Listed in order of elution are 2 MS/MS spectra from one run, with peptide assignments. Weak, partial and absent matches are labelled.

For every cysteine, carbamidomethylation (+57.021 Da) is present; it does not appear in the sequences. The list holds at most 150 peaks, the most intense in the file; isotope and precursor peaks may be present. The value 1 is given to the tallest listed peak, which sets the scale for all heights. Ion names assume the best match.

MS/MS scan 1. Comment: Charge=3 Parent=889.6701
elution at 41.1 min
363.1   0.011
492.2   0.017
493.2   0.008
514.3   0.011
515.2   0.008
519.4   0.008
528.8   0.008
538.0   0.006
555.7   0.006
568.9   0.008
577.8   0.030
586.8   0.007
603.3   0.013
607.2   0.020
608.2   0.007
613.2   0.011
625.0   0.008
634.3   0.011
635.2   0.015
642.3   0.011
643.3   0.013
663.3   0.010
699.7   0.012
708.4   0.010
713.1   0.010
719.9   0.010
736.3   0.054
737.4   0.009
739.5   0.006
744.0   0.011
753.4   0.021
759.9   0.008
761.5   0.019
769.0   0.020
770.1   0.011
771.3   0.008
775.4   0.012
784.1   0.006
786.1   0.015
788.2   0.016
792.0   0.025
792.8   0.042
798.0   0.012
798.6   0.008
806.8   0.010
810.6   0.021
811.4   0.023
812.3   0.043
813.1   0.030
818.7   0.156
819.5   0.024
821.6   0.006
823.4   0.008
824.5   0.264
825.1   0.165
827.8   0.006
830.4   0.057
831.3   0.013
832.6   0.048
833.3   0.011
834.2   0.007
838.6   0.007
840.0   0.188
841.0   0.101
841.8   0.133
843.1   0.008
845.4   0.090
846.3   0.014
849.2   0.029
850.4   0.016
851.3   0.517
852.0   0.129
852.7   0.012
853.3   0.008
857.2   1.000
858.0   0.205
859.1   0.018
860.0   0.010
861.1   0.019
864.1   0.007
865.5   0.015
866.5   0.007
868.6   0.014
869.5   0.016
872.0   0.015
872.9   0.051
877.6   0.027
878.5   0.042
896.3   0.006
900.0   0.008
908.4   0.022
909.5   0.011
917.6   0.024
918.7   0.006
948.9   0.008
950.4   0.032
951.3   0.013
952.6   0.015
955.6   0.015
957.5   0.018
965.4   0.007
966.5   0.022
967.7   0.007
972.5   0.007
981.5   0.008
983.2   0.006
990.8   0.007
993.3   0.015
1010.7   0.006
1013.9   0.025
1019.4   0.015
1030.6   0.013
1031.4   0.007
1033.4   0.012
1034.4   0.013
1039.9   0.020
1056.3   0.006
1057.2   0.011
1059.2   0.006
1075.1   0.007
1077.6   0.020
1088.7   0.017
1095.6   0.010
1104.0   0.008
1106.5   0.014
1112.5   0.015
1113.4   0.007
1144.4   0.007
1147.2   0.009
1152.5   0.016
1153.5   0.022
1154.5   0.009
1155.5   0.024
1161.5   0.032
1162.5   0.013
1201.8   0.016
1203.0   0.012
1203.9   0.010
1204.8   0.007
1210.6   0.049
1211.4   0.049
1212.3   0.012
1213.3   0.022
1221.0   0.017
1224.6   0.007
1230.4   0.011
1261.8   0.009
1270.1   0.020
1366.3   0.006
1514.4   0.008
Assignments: 607.2 y5 | 736.3 y6 | 849.2 y7 | 950.4 y8 | 1155.5 y19^2 | 577.8 b10^2 | 966.5 b16^2 | 1210.6 b20^2 | 753.4 b7-H2O | 810.6 b14-H3PO4^2 | 851.3 b14-NH3^2 | 917.6 b16-H3PO4^2 | 1161.5 b20-H3PO4^2 | 857.2 parent-H3PO4^3 | 608.2 y5+i | 737.4 y6+i | 850.4 y7+i | 951.3 y8+i
Top candidate: KNDGVKES[Phospho]SES[Phospho]TNT[Phospho]TIEDEDTK (speculative); alternatively KNDGVKES[Phospho]SES[Phospho]T[Phospho]NTTIEDEDTK (speculative); alternatively KNDGVKES[Phospho]S[Phospho]ES[Phospho]TNTTIEDEDTK (speculative); alternatively KNDGVKESS[Phospho]ES[Phospho]TNT[Phospho]TIEDEDTK (speculative)
Too few site-determining ions to place the modification firmly.
Precursor neutral mass: 2665.988 Da

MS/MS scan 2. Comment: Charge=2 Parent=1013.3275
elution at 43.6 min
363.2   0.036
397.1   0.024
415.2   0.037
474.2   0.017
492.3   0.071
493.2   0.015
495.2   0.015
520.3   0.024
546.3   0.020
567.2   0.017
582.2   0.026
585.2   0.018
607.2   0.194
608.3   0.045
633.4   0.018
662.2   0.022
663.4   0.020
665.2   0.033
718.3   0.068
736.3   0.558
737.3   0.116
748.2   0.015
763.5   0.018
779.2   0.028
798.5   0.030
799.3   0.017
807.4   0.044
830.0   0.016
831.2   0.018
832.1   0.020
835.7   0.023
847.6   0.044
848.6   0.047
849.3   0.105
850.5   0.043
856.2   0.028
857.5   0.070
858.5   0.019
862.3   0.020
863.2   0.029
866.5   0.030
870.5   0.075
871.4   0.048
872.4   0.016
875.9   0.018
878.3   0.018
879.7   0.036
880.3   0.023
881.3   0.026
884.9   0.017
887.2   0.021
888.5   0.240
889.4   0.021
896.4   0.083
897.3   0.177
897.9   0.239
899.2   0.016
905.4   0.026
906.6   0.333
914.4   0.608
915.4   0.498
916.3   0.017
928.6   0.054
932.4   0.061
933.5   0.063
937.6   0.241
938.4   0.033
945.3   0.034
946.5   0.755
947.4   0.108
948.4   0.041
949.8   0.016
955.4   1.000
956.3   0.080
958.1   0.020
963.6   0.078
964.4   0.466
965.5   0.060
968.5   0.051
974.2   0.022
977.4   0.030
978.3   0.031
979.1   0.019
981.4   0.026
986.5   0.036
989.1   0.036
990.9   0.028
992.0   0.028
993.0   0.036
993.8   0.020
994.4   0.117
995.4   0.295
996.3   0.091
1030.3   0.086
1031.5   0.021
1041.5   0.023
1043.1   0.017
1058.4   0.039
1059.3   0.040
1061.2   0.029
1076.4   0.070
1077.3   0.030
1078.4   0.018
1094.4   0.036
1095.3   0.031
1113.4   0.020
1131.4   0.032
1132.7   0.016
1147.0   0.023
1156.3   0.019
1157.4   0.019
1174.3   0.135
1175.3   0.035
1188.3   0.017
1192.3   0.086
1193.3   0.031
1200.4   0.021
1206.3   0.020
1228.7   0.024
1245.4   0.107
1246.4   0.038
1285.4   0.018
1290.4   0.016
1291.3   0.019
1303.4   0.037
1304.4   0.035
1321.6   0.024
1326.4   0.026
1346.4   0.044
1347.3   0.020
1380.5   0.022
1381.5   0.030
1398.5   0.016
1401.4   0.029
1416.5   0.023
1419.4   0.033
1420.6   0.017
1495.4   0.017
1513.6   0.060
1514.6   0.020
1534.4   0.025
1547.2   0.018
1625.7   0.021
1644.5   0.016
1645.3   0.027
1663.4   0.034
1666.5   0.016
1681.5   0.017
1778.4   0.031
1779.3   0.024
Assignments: 363.2 y3 | 492.3 y4 | 607.2 y5 | 736.3 y6 | 849.3 y7 | 1030.3 y8 | 1131.4 y9 | 1245.4 y10 | 1346.4 y11 | 1513.6 y12 | 1419.4 b11 | 1534.4 b12 | 1663.4 b13 | 1778.4 b14 | 718.3 y6-H2O | 932.4 y8-H3PO4 | 896.4 y14-H2O^2 | 415.2 b4-H3PO4 | 582.2 b5-H3PO4 | 978.3 b8-H2O | 1192.3 b10-H3PO4 | 1401.4 b11-H2O | 964.4 parent-H3PO4^2 | 493.2 y4+i | 608.3 y5+i | 737.3 y6+i | 850.5 y7+i | 1031.5 y8+i | 1193.3 b10-H3PO4+i | 1246.4 y10+i | 1347.3 y11+i | 1420.6 b11+i | 1514.6 y12+i | 1779.3 b14+i
Top candidate: ESS[Phospho]ES[Phospho]TNTT[Phospho]IEDEDTK (tentative); alternatively ESS[Phospho]ES[Phospho]TNT[Phospho]TIEDEDTK (speculative); alternatively ESS[Phospho]EST[Phospho]NTT[Phospho]IEDEDTK (speculative); alternatively ES[Phospho]SES[Phospho]TNTT[Phospho]IEDEDTK (speculative)
Too few site-determining ions to place the modification firmly.
Protein match: Calcium/calmodulin-dependent protein kinase type II subunit alpha (Camk2a, P11798)
Location: 329-344
Precursor neutral mass: 2024.640 Da

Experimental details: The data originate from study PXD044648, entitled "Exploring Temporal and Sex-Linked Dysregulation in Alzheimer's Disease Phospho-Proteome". The sample material stems from Mus musculus. Global hippocampal phosphoproteome profiling of the 5XFAD familial Alzheimer's disease mouse model versus wild-type mice across three ages (three, six and nine months) with equal numbers of males and females. These runs belong to the nine-month time point. Sample conditions: material: hippocampus; time: 9 months of age; extract: TiO2-enriched phosphopeptides. The protease here was trypsin. The mass spectrometer used was LTQ Orbitrap Elite, with CID as the fragmentation method. MS2 resolution: low (0.5 m/z tolerance).